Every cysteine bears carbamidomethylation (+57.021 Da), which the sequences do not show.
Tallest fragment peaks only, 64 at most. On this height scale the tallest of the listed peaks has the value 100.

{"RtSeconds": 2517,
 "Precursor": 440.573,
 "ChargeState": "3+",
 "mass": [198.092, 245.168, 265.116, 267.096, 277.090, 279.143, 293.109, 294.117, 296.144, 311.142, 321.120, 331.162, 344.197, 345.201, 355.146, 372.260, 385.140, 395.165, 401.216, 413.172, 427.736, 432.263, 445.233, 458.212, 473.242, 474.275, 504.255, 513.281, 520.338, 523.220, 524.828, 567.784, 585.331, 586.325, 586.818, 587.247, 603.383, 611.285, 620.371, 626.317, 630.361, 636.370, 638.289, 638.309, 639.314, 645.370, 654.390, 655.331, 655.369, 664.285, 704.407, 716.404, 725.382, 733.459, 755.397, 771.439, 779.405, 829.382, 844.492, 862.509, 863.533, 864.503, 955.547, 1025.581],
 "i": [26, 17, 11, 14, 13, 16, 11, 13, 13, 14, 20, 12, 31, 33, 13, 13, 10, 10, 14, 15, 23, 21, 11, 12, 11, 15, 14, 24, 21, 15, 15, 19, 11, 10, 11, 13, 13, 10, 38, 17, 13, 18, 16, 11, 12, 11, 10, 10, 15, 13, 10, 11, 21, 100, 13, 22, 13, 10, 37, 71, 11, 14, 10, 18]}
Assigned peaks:
  372.26 y3 +KPK
  620.37 y5 +TF
  733.46 y6 +L
  862.51 y7 +E
  1025.58 y8 +Y
  513.28 y8++
  586.82 y9++ +F
  458.21 b3 +FFY
  587.25 b4 +E
  844.49 y7-H2O
Top candidate: FFYELTFKPK (confident)
Mods: none | Theoretical neutral mass: 1318.6962 Da | Matched intensity: 30% | Backbone bonds with an ion: 6 of 9 | Precursor neutral mass: 1318.697 Da

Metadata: Taxon: Chryseobacterium nematophagum. Sample conditions: material: culture supernatant (secreted proteins); genotype: wild type; time: overnight culture; extract: TCA precipitation. The sample was digested using trypsin. Data were collected on timsTOF HT.